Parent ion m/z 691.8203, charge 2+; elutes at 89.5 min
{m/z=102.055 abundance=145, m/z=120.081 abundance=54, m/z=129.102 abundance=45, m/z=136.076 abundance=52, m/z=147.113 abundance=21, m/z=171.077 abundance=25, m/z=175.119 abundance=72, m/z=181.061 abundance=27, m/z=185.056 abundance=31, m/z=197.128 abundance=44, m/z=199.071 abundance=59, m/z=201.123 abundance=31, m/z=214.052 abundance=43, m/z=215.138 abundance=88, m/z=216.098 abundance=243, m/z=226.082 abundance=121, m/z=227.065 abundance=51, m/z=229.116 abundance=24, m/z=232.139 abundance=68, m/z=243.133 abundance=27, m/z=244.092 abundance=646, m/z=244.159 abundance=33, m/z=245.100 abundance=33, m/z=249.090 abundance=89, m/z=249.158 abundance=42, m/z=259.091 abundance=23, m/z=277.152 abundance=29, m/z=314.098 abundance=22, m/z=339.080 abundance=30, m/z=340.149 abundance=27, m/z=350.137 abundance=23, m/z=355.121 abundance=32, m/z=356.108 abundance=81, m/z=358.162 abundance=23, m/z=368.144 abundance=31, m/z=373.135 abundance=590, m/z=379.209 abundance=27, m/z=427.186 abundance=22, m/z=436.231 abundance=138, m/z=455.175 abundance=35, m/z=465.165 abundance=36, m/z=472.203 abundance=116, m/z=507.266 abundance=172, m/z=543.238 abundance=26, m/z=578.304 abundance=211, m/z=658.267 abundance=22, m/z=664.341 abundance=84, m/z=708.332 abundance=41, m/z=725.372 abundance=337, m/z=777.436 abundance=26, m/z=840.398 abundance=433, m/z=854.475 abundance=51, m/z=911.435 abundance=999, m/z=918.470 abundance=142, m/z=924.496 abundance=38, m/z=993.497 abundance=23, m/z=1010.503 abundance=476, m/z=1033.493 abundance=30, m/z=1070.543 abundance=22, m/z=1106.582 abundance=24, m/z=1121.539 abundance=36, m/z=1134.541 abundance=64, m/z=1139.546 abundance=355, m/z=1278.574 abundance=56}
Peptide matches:
  NEEVADFAAGFGR | 0.99
Modifications: none | Chemical formula: C60H87N17O21 | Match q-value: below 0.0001 | Order not shown by the fragments: N1-E2
Marked peaks: 102.055 (imm E); 120.081 (imm F); 175.119 (y1); 201.123 (int. EV-28); 216.098 (a2); 226.082 (b2-18); 227.065 (b2-17); 229.116 (int. EV); 232.139 (y2); 244.092 (b2); 259.091 (int. EE); 340.149 (int. EEV-18); 355.121 (b3-18); 356.108 (b3-17); 358.162 (int. EEV); 373.135 (b3); 379.209 (y3); 436.231 (y4); 455.175 (b4-17); 472.203 (b4); 507.266 (y5); 543.238 (b5); 578.304 (y6); 658.267 (b6); 725.372 (y7); 840.398 (y8); 911.435 (y9); 1010.503 (y10); 1121.539 (y11-18); 1139.546 (y11)

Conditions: Peptides were generated by digestion with trypsin. Setup: Orbitrap Exploris 480, HCD.